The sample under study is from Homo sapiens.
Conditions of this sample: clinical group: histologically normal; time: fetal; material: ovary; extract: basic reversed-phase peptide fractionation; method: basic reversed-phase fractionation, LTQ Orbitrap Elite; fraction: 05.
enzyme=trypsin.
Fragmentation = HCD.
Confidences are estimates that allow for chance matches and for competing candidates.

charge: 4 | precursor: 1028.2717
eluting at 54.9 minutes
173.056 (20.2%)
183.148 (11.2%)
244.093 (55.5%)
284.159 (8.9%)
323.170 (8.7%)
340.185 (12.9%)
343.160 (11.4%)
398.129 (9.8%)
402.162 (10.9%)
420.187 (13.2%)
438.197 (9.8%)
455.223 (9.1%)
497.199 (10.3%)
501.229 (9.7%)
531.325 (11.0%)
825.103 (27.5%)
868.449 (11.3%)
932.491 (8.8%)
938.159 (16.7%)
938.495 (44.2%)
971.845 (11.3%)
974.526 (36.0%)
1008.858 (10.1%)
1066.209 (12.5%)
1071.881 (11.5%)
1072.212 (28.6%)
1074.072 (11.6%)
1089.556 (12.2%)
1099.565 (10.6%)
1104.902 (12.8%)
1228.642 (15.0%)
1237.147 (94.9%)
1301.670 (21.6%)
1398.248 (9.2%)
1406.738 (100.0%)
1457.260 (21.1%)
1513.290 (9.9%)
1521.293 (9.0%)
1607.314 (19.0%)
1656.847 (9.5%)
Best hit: DGAVNGPSVVGDQTPIEPQTSIERLTETKDGSGLEEKVR selected as M+1, likely; else DGAVN[Deamidated]GPSVVGDQTPIEPQTSIERLTETKDGSGLEEKVR, long shot
A deamidated peptide is hard to tell from a heavier isotope of the unmodified one.
Protein: Nuclear autoantigenic sperm protein (NASP, P49321)
Organism: Homo sapiens
Neutral mass: 4109.058 Da (M+1 peak)
Assignments (top candidate): 173.056: b2, 244.093: b3, 284.159: internal PSV, 340.185: internal PIE, 343.160: b4, 402.162: internal GDQT, 497.199: b6-NH3, 531.325: y4, 825.103: y22(3+), 938.159: y25(3+), 938.495: y25(3+) iso1, 971.845: y26(3+), 974.526: y9, 1071.881: y29(3+), 1072.212: y29(3+) iso1, 1074.072: y19(2+), 1089.556: y10, 1104.902: y30(3+), 1228.642: y22-NH3(2+), 1237.147: y22(2+), 1301.670: y23(2+), 1406.738: y25(2+), 1457.260: y26(2+), 1521.293: y27(2+), 1607.314: y29(2+), 1656.847: y30(2+)